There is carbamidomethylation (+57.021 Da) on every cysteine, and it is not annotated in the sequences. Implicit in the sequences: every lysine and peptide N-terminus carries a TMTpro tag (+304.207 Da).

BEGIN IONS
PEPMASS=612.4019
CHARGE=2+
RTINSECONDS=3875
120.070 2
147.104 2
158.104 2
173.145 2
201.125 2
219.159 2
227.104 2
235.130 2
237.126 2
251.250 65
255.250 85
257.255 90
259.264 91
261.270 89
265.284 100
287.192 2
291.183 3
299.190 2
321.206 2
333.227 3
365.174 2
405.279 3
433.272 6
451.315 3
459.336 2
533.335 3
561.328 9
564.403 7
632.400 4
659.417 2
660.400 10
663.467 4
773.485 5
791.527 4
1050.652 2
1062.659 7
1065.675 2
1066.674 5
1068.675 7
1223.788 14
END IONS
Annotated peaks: 451.32 is y1 +K, 564.40 is y2 +L, 663.47 is y3 +V, 791.53 is y5 +AG, 433.27 is b2 +GA, 561.33 is b4 +AG, 660.40 is b5 +V, 773.49 is b6 +L, 405.28 is a2, 533.34 is a4, 632.40 is a5, 1223.79 is precursor
Rank 1: GAAGVLK (highly likely)
PTMs: only the fixed ones | Calculated monoisotopic mass: 1222.7895 Da | Precursor error: -0.2 ppm | Intensity explained: 11% | Bond coverage: 4 of 6

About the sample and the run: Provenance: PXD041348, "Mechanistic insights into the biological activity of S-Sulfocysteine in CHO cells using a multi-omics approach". Species of origin: Cricetulus griseus. Experimental condition: run type: fraction series; strain: CHO-K1 GS; material: cells; extract: tryptic peptides, high pH reversed-phase fraction; fraction: fraction 3. Digestion of the proteins employed trypsin. Run on timsTOF Pro.